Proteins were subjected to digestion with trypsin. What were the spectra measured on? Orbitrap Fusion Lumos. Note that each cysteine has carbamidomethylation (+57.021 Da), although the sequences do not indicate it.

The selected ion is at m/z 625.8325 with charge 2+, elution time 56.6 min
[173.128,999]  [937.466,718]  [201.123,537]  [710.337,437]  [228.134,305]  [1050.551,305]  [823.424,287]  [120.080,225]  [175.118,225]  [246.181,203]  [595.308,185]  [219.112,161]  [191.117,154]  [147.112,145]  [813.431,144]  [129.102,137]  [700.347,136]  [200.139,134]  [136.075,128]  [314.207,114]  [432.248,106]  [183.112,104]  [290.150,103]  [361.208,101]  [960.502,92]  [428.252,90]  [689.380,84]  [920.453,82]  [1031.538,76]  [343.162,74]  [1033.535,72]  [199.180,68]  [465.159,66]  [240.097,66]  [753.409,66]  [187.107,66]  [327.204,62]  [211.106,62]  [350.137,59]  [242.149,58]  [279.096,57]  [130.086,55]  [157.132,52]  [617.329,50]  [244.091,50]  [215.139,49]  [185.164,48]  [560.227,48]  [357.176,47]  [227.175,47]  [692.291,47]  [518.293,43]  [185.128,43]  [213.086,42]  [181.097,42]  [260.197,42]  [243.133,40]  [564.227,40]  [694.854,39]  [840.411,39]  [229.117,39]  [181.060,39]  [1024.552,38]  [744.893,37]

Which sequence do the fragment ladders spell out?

Given a precursor m/z of 625.8325 and a charge of 2+, the neutral mass equals 1249.650 Da.

y series | from C-terminus | start H2O + H+ (19.018):
y1 147.112: +128.094 = K
y2 246.181: +99.069 = V
y3 361.208: +115.027 = D
y4 432.248: +71.040 = A
y5 595.308: +163.060 = Y
y6 710.337: +115.029 = D
y7 823.424: +113.087 = L/I
y8 937.466: +114.042 = N
y9 1050.551: +113.085 = L/I
Subtract the last y ion from the whole peptide (MH+): 200.11 = possibly L/I + S, or T + V (order not shown)

b series, read from the N-terminus, beginning at a proton (1.007):
b2 201.123: +200.116 = possibly L/I + S, or T + V (order not shown)
b3 314.207: +113.084 = L/I
b4 428.252: +114.045 = N

Putting the steps together: {200.116}LNLDYADVK. This is not a full sequence. L stands for leucine or isoleucine, which have the same mass.

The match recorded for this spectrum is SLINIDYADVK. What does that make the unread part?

The gap of 200.116 is SL, calculated 200.116.
Calculated mass 1249.655 Da; observed 1249.650 Da.

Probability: 0.99
Peak identities:
| m/z | ion |
|---|---|
| 147.112 | y1 |
| 246.181 | y2 |
| 361.208 | y3 |
| 432.248 | y4 |
| 595.308 | y5 |
| 710.337 | y6 |
| 823.424 | y7 |
| 937.466 | y8 |
| 1050.551 | y9 |
| 201.123 | b2 |
| 314.207 | b3 |
| 428.252 | b4 |
| 129.102 | y1-H2O |
| 130.086 | y1-NH3 |
| 1033.535 | y9-NH3 |
| 183.112 | b2-H2O |
| 173.128 | a2 |
| 617.329 | p-NH3(2+) |
| 199.180 | int(LI-CO) |
| 200.139 | int(IN-CO) |
| 227.175 | int(LI) |
| 228.134 | int(IN) |
| 229.117 | int(ID) |
| 279.096 | int(DY) |
| 343.162 | int(NID) |
| 350.137 | int(DYA) |
| 465.159 | int(DYAD) |
| 136.075 | immonium Y |